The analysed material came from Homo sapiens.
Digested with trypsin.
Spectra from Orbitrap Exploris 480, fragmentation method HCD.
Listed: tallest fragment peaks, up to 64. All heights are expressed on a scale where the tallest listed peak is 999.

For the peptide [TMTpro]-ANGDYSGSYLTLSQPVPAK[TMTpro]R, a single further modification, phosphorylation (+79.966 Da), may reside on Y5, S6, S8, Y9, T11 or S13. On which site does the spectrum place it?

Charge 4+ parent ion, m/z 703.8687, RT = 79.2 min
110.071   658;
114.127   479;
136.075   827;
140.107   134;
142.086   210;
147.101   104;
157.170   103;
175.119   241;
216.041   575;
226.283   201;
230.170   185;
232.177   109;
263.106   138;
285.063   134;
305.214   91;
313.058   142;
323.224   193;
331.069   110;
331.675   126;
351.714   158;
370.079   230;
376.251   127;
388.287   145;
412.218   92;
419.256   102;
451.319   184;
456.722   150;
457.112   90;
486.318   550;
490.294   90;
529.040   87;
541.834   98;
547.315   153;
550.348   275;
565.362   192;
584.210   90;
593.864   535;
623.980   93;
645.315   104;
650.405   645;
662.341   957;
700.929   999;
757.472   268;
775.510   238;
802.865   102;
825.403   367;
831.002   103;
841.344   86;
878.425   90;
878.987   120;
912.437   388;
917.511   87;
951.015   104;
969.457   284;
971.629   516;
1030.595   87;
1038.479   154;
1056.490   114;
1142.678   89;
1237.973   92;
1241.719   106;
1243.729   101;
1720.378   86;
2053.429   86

The ions y12++ at 878.987 and b8 at 1056.490 fit Y9 and not S8. Y9, not T11, is consistent with y10++ at 700.929 and y11++ at 757.472. The modification must be on Y9, not on S6, to fit y12++ at 878.987, b6 at 912.437 and b7 at 969.457. With the modification at Y9, the peptide reads [TMTpro]-ANGDYSGSY[Phospho]LTLSQPVPAK[TMTpro]R.

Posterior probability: 0.99
Labelled peaks: imm. Y 136.075, y1 175.119, imm. Y(ph) 216.041, intact tag 305.214, internal-SY[Phospho]-H2O 313.058, internal-SY[Phospho] 331.069, b1 376.251, internal-SQPV 412.218, y6++ 486.318, b2 490.294, y7-NH3++ 541.834, b3 547.315, y7++ 550.348, y8++ 593.864, b4-NH3 645.315, y9++ 650.405, b4 662.341, y10++ 700.929, y11++ 757.472, y4 775.510, b5 825.403, y12++ 878.987, b6 912.437, y14++ 951.015, b7 969.457, y6 971.629, b8-H2O 1038.479, b8 1056.490